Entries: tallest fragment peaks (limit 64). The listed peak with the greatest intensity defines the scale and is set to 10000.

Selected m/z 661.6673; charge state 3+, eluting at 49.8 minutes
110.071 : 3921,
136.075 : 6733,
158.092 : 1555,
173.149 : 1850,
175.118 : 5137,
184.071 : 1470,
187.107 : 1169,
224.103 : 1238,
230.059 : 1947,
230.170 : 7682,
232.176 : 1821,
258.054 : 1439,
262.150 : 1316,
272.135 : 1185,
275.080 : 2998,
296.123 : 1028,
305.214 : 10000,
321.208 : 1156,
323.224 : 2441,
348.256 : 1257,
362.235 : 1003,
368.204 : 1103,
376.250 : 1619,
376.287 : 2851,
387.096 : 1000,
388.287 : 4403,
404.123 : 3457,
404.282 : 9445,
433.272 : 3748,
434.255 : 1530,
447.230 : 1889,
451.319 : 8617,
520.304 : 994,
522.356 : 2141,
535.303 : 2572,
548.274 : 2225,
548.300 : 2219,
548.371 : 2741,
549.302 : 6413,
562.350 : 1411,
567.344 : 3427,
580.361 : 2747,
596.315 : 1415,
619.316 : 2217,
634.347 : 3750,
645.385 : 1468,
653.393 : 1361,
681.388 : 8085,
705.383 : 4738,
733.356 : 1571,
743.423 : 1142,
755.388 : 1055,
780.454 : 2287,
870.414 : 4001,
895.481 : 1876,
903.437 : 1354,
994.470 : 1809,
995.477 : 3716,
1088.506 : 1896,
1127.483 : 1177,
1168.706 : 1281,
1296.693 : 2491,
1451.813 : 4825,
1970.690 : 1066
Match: (+304.21)-VYNVDGPSNNATGQSR (confidence 99%)
Modifications: a TMTpro tag on the N-terminus
Formula: C76[13C]7H132N24[15N]2O30
Calculated monoisotopic mass: 1981.9778 Da
Bonds covered: 11 of 15
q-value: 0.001
Protein: Vang-like protein 1 (Vangl1, Q80Z96)
Location: 313-328
Precursor neutral mass: 1981.980 Da
Stretches of unproven order: G6-N9, G13-Q14
Matched peaks: {"Imm-Y": 136.075, "y1-17": 158.092, "y1": 175.118, "y2": 262.150, "tag ion": 305.214, "a1": 376.287, "b1": 404.282, "y4": 447.230, "y5": 548.274, "b2": 567.344, "y6": 619.316, "a3": 653.393, "b3": 681.388, "y7": 733.356, "b4": 780.454, "b5": 895.481, "y11": 1088.506}

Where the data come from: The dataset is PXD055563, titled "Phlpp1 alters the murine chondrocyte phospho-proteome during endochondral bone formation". Sample organism: Mus musculus. Sample details: material: chondrocytes; extract: total protein (unenriched); fraction: 11. Proteins were subjected to digestion with trypsin. The measurements were made on Orbitrap Fusion Lumos.